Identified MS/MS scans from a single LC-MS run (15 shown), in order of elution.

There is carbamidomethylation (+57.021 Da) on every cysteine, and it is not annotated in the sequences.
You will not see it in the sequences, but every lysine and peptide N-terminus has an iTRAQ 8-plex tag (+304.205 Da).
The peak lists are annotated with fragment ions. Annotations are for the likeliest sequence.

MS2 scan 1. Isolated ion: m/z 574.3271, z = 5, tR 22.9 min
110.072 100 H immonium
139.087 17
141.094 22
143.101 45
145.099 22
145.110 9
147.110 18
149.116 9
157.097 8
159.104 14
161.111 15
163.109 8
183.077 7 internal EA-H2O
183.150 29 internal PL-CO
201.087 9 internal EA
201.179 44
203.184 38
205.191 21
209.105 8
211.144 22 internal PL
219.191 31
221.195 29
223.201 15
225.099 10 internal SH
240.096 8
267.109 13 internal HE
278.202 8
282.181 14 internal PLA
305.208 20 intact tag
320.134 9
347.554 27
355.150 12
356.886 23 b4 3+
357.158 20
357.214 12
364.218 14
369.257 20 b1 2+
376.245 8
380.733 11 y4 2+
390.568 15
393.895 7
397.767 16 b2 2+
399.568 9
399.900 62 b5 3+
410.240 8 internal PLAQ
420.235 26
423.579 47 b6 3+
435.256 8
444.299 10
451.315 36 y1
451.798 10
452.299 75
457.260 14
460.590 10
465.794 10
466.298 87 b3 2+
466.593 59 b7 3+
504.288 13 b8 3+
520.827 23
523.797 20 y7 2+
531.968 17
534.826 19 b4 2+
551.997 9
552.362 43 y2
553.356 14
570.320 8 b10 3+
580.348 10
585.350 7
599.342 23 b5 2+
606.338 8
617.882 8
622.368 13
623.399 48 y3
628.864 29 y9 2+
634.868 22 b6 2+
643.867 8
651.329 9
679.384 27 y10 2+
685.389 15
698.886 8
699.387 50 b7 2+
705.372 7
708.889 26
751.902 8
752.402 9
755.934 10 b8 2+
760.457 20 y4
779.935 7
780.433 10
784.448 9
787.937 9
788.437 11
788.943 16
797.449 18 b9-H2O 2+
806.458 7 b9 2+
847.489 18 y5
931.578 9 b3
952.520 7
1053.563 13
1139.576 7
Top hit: KGHHEAELTPLAQSHATK (high, 99%)
Theoretical neutral mass: 2866.6182 Da | Error: -6.6 ppm | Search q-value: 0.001 | Observed mass: 2866.599 Da | Order not fixed by the main ion series: A12-Q13

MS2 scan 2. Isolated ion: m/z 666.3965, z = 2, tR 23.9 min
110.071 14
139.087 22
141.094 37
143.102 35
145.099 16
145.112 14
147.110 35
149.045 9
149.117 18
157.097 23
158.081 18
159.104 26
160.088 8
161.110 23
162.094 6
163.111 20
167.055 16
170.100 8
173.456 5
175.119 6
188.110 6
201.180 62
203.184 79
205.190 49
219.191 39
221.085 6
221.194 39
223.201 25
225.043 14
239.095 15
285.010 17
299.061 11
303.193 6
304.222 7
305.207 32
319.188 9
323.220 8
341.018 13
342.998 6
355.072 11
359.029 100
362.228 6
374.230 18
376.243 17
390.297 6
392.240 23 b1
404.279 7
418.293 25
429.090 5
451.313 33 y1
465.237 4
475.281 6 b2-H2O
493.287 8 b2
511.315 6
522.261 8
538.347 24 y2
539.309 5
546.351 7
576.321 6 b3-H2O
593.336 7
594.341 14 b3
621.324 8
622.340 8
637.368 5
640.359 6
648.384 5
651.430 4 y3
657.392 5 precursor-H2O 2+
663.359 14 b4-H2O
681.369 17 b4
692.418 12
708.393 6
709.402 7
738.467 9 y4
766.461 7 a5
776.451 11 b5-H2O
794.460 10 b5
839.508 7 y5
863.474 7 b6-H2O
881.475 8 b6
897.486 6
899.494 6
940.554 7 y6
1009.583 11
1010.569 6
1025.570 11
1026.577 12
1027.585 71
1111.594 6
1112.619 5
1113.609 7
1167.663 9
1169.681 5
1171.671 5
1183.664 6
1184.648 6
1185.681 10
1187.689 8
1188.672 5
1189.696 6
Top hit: STTSISK (fairly high, 90%)
Theoretical neutral mass: 1330.7918 Da | Error: -10.0 ppm | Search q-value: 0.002 | Observed mass: 1330.778 Da | Order not fixed by the main ion series: none

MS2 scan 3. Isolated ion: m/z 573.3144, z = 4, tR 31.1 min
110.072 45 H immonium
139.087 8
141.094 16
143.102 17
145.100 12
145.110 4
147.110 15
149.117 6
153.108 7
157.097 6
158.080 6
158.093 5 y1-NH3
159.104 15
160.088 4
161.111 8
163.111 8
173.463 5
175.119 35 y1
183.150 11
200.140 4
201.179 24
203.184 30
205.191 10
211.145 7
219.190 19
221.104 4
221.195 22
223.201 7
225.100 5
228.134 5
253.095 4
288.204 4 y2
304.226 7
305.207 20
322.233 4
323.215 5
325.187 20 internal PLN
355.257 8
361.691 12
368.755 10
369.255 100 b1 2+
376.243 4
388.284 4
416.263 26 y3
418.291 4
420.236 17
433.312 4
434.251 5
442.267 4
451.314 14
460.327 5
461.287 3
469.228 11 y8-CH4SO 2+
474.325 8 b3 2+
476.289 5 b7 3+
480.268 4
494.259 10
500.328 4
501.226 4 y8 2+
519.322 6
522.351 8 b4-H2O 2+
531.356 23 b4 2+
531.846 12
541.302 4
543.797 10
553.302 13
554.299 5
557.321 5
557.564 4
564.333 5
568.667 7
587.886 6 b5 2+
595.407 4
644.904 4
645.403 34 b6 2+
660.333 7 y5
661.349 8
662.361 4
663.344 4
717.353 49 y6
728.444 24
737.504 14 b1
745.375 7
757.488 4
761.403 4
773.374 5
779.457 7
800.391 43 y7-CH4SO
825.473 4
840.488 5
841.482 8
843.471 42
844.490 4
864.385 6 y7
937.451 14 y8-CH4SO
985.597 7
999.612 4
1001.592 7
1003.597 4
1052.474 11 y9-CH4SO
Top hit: KPLNIDHM[Oxidation]GEDQLR (high, 99%)
Theoretical neutral mass: 2289.2361 Da | Error: -3.3 ppm | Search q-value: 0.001 | Organism: Sus scrofa | Observed mass: 2289.228 Da | Order not fixed by the main ion series: P2-L3, E10-D11

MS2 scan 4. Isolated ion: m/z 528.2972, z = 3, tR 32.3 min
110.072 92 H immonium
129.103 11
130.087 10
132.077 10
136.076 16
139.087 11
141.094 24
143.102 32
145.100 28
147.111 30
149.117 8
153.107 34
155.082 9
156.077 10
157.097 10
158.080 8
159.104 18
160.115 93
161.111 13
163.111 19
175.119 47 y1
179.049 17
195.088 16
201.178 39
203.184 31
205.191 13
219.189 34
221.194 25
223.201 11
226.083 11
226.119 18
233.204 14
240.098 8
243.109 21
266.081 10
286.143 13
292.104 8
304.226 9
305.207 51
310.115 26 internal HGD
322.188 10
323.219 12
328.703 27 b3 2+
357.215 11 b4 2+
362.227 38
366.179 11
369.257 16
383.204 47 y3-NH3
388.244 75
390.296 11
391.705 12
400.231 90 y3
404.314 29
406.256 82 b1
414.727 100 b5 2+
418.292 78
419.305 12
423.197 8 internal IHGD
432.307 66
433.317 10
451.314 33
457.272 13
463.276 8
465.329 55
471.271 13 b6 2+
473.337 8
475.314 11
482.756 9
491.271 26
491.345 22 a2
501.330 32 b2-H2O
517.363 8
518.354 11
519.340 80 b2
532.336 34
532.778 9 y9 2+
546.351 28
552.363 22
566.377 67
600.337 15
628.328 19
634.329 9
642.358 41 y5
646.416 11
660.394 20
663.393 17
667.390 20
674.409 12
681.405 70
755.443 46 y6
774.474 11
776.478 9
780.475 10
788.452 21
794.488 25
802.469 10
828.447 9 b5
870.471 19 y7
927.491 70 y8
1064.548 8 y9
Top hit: TIHGDILEPQR (high, 99%)
Theoretical neutral mass: 1581.8782 Da | Error: -5.3 ppm | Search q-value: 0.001 | Observed mass: 1581.870 Da | Order not fixed by the main ion series: L7-E8, P9-Q10

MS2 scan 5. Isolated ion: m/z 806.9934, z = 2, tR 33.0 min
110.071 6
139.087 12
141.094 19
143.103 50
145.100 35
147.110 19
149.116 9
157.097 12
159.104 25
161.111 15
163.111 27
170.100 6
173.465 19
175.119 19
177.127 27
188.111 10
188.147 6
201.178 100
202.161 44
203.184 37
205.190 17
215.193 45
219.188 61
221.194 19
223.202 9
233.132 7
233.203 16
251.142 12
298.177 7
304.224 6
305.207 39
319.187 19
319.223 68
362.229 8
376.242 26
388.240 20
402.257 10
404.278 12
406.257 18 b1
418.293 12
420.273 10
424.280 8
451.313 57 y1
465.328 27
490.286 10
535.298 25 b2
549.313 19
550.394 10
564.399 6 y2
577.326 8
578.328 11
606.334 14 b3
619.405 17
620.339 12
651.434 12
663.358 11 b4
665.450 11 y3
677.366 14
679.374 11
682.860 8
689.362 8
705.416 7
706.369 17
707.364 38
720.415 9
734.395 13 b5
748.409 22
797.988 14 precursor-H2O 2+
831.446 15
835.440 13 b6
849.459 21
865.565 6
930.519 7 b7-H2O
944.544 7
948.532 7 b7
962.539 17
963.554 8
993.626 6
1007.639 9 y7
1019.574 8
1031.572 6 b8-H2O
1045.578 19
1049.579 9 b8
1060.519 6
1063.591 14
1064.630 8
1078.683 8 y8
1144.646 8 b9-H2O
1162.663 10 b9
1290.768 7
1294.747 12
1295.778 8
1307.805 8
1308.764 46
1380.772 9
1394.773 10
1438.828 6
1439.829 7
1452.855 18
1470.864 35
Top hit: TEAGATLTLK (fairly high, 90%)
Theoretical neutral mass: 1611.9657 Da | Error: +4.1 ppm | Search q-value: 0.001 | Organism: Sus scrofa | Observed mass: 1611.972 Da | Order not fixed by the main ion series: none

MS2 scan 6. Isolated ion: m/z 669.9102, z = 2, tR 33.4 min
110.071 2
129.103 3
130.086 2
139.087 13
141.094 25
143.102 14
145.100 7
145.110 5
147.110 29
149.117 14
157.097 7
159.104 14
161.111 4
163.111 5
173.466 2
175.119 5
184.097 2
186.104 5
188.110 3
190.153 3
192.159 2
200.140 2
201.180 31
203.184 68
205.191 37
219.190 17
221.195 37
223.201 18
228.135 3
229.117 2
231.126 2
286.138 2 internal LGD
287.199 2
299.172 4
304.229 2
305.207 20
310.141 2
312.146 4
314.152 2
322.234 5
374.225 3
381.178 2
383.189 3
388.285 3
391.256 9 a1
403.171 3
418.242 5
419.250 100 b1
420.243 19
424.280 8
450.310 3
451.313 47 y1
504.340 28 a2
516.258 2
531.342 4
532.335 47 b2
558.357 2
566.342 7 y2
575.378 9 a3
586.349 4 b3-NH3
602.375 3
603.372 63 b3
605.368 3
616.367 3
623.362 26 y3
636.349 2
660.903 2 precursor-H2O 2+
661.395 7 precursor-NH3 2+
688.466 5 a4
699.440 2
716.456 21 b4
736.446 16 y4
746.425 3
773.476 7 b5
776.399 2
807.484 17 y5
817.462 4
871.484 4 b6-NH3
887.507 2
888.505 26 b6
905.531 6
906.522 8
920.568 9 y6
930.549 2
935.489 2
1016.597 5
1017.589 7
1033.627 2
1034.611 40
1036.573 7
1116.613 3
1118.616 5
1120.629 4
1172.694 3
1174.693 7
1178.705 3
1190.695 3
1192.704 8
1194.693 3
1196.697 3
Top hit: NLALGDK (high, 99%)
Theoretical neutral mass: 1337.8128 Da | Error: -5.2 ppm | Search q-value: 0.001 | Observed mass: 1337.806 Da | Order not fixed by the main ion series: none

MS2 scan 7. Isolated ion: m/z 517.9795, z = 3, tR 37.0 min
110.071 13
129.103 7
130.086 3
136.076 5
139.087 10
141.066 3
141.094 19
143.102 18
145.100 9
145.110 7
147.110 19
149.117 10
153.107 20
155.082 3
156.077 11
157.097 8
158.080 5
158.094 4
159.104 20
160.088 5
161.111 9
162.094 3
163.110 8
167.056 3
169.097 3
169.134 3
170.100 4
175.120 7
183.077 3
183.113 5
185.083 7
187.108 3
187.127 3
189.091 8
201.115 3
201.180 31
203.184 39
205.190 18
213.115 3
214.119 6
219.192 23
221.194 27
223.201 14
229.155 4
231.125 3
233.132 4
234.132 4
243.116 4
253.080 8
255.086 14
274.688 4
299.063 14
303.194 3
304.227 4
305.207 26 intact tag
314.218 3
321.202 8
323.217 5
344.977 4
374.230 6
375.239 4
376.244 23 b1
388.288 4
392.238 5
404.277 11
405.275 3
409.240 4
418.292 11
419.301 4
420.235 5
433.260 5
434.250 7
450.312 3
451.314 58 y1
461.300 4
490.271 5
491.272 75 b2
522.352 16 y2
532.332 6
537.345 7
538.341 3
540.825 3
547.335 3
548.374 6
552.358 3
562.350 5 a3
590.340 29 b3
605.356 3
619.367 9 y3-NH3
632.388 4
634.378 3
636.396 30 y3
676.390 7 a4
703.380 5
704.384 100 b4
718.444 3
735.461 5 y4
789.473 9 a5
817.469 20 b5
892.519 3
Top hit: ADVNLVNAK (high, 99%)
Theoretical neutral mass: 1550.9242 Da | Error: -4.8 ppm | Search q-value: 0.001 | Observed mass: 1550.917 Da | Order not fixed by the main ion series: none

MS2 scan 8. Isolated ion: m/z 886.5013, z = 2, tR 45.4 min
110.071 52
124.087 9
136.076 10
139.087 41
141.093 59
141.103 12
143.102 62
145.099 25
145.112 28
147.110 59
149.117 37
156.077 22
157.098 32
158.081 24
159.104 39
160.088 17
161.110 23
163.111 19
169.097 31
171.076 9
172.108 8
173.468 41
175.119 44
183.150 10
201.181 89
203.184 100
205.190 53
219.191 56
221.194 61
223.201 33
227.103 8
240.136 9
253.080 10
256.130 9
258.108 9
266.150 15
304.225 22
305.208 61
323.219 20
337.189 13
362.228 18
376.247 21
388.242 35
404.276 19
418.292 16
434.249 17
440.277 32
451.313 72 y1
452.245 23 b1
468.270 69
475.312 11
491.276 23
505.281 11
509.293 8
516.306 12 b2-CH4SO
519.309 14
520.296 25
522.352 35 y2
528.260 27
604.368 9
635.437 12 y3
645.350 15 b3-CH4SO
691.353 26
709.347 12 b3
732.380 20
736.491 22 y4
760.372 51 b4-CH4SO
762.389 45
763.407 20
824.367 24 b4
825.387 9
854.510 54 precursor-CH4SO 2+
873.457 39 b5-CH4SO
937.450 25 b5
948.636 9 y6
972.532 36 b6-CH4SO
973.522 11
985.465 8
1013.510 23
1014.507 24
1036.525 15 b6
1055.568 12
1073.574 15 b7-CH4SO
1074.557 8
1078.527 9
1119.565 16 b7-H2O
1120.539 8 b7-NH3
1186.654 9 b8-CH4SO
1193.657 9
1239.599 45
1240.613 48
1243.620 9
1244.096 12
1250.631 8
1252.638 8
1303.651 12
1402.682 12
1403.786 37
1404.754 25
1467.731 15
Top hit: M[Oxidation]QEDLVTLAK (fairly high, 90%)
Theoretical neutral mass: 1771.0011 Da | Error: -7.4 ppm | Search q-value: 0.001 | Observed mass: 1770.988 Da | Order not fixed by the main ion series: Q2-E3

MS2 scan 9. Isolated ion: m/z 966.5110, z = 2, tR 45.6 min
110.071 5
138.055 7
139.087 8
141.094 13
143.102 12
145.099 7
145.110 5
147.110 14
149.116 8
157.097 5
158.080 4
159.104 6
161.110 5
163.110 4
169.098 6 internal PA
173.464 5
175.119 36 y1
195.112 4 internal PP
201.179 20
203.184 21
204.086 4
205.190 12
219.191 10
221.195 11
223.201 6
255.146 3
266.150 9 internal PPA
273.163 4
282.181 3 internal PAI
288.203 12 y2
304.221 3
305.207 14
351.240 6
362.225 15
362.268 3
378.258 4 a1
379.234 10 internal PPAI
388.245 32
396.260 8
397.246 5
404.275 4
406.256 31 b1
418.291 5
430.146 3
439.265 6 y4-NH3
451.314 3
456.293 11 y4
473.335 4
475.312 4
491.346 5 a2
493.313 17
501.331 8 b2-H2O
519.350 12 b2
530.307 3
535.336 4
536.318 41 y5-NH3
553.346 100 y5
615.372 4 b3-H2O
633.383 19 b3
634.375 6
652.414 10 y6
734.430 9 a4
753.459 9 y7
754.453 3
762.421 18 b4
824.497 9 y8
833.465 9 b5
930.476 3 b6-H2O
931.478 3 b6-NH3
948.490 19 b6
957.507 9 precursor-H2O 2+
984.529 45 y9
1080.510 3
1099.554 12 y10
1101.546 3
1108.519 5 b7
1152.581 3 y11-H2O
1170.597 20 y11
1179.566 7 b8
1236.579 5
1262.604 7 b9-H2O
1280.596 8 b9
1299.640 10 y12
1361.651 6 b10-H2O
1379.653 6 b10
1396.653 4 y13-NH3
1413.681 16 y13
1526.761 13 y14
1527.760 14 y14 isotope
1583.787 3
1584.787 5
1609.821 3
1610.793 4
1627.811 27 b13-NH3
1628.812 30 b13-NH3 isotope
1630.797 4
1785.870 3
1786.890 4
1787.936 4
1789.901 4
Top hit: TLNEADCATVPPAIR (high, 99%)
Theoretical neutral mass: 1931.0089 Da | Error: -0.8 ppm | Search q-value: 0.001 | Observed mass: 1931.007 Da | Order not fixed by the main ion series: P12-A13

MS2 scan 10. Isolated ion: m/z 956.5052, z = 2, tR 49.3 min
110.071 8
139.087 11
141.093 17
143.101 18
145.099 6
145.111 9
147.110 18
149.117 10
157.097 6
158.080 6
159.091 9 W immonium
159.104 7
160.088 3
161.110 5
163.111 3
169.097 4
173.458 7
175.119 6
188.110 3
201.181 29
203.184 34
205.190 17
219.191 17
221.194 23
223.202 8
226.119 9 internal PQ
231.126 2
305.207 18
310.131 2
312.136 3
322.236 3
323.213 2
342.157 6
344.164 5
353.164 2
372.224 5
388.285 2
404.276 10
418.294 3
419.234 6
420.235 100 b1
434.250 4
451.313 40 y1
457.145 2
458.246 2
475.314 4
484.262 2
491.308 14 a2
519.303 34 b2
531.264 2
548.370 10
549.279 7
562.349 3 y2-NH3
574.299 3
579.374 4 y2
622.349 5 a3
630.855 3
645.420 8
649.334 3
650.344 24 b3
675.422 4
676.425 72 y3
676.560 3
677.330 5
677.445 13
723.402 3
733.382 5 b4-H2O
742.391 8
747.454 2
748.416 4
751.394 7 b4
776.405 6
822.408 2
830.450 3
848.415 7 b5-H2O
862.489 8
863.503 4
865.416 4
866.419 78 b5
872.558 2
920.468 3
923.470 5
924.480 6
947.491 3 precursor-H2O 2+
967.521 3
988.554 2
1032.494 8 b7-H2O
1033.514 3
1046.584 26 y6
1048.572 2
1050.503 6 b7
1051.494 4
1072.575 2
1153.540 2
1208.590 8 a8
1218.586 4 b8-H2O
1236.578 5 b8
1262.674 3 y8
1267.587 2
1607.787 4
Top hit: DVMTDPSWPQK (high, 99%)
Theoretical neutral mass: 1911.0022 Da | Error: -3.3 ppm | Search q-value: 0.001 | Observed mass: 1910.996 Da | Order not fixed by the main ion series: P6-S7

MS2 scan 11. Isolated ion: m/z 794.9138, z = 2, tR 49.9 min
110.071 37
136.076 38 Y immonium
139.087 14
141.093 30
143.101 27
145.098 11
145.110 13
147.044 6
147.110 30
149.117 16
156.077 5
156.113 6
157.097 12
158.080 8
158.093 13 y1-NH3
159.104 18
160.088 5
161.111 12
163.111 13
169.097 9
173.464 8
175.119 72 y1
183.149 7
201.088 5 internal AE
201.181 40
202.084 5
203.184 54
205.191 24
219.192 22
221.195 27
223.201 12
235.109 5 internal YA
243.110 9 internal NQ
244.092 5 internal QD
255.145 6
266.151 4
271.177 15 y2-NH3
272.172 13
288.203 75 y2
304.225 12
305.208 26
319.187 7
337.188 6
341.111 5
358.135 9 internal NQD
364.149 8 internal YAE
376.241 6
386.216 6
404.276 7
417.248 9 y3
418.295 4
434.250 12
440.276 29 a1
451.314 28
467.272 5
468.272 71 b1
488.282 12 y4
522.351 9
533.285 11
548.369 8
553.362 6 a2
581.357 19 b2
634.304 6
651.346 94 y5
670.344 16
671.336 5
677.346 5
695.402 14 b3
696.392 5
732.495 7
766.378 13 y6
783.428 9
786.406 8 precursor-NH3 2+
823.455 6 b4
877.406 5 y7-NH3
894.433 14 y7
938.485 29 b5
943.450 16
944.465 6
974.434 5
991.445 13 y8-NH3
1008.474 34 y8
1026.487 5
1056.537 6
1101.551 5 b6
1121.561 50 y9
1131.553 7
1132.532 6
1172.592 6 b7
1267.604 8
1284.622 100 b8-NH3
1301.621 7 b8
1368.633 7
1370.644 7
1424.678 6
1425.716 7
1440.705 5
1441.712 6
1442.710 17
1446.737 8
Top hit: YLNQDYAELR (high, 99%)
Theoretical neutral mass: 1587.8200 Da | Error: -4.4 ppm | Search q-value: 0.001 | Observed mass: 1587.813 Da | Order not fixed by the main ion series: none

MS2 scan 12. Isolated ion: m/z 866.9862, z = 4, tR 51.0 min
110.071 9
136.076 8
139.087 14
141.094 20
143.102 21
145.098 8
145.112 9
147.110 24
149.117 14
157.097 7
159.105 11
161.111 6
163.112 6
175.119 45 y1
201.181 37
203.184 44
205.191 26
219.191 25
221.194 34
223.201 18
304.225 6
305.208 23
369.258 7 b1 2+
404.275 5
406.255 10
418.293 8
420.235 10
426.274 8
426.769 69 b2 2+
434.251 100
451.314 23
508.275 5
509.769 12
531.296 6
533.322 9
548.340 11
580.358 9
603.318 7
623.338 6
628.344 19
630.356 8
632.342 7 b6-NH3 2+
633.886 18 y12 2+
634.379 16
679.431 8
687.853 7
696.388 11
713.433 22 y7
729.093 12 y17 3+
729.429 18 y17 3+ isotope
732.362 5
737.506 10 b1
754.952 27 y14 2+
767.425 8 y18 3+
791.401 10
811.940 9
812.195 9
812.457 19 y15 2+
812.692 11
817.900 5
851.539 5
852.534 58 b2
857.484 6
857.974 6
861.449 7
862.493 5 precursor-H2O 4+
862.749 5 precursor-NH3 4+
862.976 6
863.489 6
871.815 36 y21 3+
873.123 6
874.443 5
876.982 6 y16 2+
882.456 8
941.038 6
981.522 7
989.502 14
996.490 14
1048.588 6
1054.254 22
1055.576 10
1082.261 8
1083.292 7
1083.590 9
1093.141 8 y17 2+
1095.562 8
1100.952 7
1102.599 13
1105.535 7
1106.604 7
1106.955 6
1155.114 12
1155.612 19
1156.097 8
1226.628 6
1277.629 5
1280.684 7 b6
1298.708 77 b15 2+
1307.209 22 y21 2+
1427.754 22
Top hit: KDPSEDKEDIEGNLLRPTGVALR (high, 99%)
Theoretical neutral mass: 3463.9403 Da | Error: -7.1 ppm | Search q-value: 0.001 | Observed mass: 3463.916 Da | Order not fixed by the main ion series: P3-E5, I10-E11, G12-L15, P17-L22

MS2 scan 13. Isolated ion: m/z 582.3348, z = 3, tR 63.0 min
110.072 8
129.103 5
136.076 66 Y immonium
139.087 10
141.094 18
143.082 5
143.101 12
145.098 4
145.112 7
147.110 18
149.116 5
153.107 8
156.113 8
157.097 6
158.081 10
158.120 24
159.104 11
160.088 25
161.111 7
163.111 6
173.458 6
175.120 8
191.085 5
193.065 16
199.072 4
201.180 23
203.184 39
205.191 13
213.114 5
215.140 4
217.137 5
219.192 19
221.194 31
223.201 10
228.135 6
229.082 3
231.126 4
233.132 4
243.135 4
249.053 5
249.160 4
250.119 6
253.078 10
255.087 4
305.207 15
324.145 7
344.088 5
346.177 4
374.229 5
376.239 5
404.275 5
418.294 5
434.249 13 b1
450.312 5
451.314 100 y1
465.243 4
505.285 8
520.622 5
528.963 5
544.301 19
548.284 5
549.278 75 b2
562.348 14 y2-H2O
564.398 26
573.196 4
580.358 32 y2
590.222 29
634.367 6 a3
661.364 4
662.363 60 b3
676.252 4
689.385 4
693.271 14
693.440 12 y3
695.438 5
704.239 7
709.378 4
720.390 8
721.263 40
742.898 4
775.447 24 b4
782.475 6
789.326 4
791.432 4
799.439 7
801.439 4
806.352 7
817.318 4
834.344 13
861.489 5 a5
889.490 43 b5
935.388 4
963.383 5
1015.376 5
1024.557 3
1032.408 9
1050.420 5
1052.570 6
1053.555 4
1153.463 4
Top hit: EDILNYLEK (high, 99%)
Theoretical neutral mass: 1743.9868 Da | Error: -2.4 ppm | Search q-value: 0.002 | Observed mass: 1743.983 Da | Order not fixed by the main ion series: none

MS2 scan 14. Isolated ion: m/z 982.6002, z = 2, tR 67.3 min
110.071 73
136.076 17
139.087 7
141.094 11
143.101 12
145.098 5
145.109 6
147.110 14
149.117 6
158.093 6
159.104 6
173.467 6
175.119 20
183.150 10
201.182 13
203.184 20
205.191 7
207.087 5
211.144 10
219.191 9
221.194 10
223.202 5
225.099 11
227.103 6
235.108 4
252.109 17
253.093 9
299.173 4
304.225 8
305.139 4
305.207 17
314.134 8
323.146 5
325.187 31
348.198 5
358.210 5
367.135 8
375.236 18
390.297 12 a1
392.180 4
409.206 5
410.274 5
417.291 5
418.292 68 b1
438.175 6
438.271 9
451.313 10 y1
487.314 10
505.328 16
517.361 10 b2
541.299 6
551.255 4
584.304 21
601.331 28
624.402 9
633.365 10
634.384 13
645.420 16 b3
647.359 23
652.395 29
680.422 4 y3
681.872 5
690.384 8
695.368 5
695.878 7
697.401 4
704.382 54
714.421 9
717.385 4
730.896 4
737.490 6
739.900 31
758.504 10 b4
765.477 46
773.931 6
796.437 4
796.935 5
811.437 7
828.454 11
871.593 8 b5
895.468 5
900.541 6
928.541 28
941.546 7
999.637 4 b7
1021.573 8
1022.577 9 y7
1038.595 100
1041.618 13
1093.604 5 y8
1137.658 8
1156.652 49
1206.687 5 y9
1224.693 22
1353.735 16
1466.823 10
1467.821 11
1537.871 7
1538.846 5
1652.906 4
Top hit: IVQLLAGVADQTK (fairly high, 90%)
Theoretical neutral mass: 1963.1927 Da | Error: -3.5 ppm | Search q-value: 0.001 | Organism: Sus scrofa | Observed mass: 1963.186 Da | Order not fixed by the main ion series: V8-D10, Q11-T12

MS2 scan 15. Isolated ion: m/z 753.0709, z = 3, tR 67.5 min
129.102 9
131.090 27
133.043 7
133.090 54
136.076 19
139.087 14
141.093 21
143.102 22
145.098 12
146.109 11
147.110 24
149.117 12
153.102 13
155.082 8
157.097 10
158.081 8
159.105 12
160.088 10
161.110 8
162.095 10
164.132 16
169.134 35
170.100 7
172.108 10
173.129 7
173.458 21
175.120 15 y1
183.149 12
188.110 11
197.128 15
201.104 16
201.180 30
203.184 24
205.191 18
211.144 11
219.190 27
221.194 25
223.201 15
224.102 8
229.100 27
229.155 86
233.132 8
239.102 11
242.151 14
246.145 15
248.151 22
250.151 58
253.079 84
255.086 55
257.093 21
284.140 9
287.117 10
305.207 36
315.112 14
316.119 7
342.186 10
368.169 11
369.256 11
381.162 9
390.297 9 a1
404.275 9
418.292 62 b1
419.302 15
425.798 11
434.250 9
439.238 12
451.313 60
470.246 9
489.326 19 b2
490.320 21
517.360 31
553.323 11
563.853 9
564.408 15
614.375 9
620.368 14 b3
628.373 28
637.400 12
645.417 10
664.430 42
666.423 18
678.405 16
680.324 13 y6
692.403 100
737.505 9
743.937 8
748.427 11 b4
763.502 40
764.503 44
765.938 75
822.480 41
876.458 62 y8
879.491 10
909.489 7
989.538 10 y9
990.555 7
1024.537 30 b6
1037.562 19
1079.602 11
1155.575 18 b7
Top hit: LAMQEFMILPVGAETFR (fairly high, 90%)
Theoretical neutral mass: 2256.1953 Da | Error: -2.0 ppm | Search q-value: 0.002 | Organism: Sus scrofa | Observed mass: 2256.191 Da | Order not fixed by the main ion series: E5-F6, P10-V11, G12-F16

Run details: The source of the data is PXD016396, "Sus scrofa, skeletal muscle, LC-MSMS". The sample derives from Sus scrofa domesticus. Weaned piglets were fed a control diet (1.31% lysine), a lysine-deficient diet (0.83%), or a lysine-deficient diet followed by rescue with the control level, to test whether satellite cells and the mTORC1 pathway mediate lysine-driven muscle growth. Longissimus dorsi muscle from day 28 was analysed by 8-plex iTRAQ proteomics, with the three diet groups multiplexed in each run. Proteins were proteolysed with trypsin. Precursors were fragmented using HCD; instrument: Orbitrap Fusion.